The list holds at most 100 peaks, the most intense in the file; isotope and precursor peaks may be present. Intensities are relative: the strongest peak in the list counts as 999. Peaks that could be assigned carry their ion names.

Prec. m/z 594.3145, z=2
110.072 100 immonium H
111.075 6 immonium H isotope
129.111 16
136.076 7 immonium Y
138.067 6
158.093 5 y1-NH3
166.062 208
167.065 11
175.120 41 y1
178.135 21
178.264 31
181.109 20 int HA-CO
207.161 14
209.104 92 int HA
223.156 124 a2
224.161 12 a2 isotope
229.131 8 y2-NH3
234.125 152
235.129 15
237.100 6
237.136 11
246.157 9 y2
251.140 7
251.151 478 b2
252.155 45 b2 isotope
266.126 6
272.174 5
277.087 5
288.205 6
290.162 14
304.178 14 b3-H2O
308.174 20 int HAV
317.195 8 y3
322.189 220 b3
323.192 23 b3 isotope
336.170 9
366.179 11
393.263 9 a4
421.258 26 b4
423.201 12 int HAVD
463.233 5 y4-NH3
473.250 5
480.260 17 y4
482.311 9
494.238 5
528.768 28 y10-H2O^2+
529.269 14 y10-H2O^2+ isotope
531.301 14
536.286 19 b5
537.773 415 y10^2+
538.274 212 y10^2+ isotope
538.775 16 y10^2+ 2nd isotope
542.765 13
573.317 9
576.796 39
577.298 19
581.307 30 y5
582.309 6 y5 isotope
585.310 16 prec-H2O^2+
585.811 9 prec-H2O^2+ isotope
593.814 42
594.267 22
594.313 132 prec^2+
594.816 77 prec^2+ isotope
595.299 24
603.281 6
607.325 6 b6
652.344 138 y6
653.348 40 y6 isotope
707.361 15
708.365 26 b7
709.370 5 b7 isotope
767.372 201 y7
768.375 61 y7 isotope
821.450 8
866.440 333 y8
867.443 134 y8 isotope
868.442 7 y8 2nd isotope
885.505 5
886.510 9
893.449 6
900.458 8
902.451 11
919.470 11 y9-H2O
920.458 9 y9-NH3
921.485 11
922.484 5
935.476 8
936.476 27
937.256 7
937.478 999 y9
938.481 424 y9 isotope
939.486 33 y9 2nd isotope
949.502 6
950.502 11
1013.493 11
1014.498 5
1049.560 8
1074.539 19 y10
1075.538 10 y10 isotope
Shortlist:
* IHAVDATYAAR: 99%
PTMs: none
Monoisotopic mass: 1186.6095 Da
Protein: Xanthine dehydrogenase protein (xdhB, Q2K5J5)
Protein positions: 302-312
Species: Rhizobium etli
Residues whose order the peaks leave open: none

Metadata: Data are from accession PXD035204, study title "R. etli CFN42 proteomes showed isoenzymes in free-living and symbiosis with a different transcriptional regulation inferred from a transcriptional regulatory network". Source organism: Rhizobium etli CFN 42. Recorded for this sample: strain: CFN42; material: bacteroids from root nodules; setting: symbiosis with Phaseolus vulgaris; time: 18 days post-inoculation. Proteolysis: trypsin. Fragmentation: HCD; instrument: LTQ.